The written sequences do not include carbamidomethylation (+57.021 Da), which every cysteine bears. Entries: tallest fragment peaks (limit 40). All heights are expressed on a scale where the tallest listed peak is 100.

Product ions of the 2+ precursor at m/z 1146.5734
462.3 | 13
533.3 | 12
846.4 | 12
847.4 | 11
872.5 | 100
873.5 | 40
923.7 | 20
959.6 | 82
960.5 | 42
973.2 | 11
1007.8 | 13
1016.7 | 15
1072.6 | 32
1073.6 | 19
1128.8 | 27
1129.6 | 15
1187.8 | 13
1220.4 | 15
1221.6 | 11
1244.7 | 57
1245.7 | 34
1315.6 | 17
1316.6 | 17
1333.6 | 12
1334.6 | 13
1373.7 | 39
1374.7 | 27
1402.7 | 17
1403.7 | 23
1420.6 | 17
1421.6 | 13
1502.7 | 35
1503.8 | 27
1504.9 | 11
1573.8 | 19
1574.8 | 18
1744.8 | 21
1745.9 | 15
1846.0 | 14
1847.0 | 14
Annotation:
462.3 y4+
533.3 y5+
872.5 y8+
959.6 y9+
1072.6 y10+
1187.8 y11+
1244.7 y12+
1373.7 y13+
1502.7 y14+
1573.8 y15+
1744.8 y17+
1846.0 y18+
923.7 y18++
973.2 y19++
1016.7 y20++
1220.4 b12+
1333.6 b13+
1420.6 b14+
1315.6 b13-H2O+
1402.7 b14-H2O+
1403.7 b14-NH3+
873.5 y8+ isotope
960.5 y9+ isotope
1073.6 y10+ isotope
1221.6 b12+ isotope
1245.7 y12+ isotope
1374.7 y13+ isotope
1421.6 b14+ isotope
1503.8 y14+ isotope
1574.8 y15+ isotope
1745.9 y17+ isotope
1847.0 y18+ isotope
Ranked matches:
1. LFSVTGNAEEGDLSPELAAIMK (99%)
Theoretical neutral mass: 2291.1355 Da | Share of listed intensity explained: 88% | Cleavages seen: 14 of 21 | Measured neutral mass: 2291.132 Da | Order taken from the database: L1-F2, G6-N7, P15-L17, A19-K22

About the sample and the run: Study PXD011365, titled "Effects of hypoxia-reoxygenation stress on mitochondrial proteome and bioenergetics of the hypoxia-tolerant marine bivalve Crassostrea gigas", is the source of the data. Sample: Magallana gigas. Sample details: material: gill mitochondria; extract: phosphoprotein-enriched mitochondrial proteins. Digestion protease: trypsin. Fragment m/z values are accurate only to about 0.5.